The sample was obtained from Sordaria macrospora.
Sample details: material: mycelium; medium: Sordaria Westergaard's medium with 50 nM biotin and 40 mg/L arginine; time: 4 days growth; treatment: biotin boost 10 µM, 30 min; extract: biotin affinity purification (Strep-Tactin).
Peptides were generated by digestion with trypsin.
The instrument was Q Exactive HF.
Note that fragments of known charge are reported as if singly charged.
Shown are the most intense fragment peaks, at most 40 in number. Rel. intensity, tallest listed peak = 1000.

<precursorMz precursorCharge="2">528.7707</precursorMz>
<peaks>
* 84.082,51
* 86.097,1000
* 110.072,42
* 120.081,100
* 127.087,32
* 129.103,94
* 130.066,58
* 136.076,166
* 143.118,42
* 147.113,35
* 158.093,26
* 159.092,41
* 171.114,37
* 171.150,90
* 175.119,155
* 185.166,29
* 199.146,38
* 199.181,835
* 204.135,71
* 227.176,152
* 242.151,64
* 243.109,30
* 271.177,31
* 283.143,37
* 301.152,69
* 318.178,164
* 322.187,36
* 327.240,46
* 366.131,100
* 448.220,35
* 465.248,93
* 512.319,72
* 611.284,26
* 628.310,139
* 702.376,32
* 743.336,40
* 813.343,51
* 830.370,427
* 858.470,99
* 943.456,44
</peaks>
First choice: LISDYFNGK
Certainty: firm, 99%
PTMs: none | Elemental formula: C49H73N11O15 | Precursor error: -1.8 ppm | Share of listed intensity explained: 78% | Bond coverage: 8 of 8 | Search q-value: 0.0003 | Protein's organism: Sordaria macrospora | Measured neutral mass: 1055.527 Da
Fragment annotation:
<peaks>
* 84.082,51 <immonium K-NH3>
* 86.097,1000 <immonium L/I>
* 110.072,42 <none>
* 120.081,100 <immonium F>
* 127.087,32 <none>
* 129.103,94 <y1-H2O+>
* 130.066,58 <none>
* 136.076,166 <immonium Y>
* 143.118,42 <none>
* 147.113,35 <y1+>
* 158.093,26 <none>
* 159.092,41 <none>
* 171.114,37 <none>
* 171.150,90 <none>
* 175.119,155 <none>
* 185.166,29 <none>
* 199.146,38 <none>
* 199.181,835 <a2+>
* 204.135,71 <y2+>
* 227.176,152 <b2+>
* 242.151,64 <none>
* 243.109,30 <none>
* 271.177,31 <none>
* 283.143,37 <none>
* 301.152,69 <y3-NH3+>
* 318.178,164 <y3+>
* 322.187,36 <none>
* 327.240,46 <none>
* 366.131,100 <SDY internal>
* 448.220,35 <y4-NH3+>
* 465.248,93 <y4+>
* 512.319,72 <none>
* 611.284,26 <y5-NH3+>
* 628.310,139 <y5+>
* 702.376,32 <none>
* 743.336,40 <y6+>
* 813.343,51 <y7-NH3+>
* 830.370,427 <y7+>
* 858.470,99 <none>
* 943.456,44 <y8+>
</peaks>